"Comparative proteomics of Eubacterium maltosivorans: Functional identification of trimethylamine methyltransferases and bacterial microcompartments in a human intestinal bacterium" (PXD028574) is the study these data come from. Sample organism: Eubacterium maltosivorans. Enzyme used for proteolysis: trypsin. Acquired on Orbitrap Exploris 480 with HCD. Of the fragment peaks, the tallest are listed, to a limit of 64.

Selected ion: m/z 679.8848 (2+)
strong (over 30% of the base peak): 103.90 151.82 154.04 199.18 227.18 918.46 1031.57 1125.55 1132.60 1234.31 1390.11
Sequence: IITLSDGNIVGTR (0.60)
Measured neutral mass: 1357.755 Da
Labelled peaks:
- y(9), 918.46
- y(11), 1132.60
- b(2), 227.18
- a(2), 199.18